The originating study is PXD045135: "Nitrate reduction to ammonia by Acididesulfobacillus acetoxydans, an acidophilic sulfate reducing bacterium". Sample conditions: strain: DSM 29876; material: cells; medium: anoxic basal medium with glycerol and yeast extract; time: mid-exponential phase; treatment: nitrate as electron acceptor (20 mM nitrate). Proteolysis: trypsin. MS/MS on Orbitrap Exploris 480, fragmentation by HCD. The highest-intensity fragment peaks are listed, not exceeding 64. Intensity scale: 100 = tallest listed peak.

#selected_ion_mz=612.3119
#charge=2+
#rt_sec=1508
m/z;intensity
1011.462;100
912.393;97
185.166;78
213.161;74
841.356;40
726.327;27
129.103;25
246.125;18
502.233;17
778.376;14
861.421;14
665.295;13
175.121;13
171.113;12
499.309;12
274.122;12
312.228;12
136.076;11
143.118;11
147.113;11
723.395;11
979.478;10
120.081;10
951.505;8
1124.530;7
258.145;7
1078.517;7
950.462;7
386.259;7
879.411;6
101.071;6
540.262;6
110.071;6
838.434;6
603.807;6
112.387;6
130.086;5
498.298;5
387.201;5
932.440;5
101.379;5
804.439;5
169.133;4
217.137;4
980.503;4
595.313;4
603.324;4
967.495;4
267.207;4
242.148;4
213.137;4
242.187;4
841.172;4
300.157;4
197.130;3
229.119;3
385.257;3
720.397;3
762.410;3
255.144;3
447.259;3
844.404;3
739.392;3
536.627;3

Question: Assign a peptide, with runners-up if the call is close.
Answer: VLVADDASFMR (firm)

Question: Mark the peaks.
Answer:
imm F 120.08
int VA-CO 143.12
int VA 171.11
y1 175.12
a2 185.17
b2 213.16
b3 312.23
b5 498.30
y4 540.26
b6-H2O 595.31
y6 726.33
y7 841.36
y8 912.39
y9 1011.46

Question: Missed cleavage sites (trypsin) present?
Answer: No, none.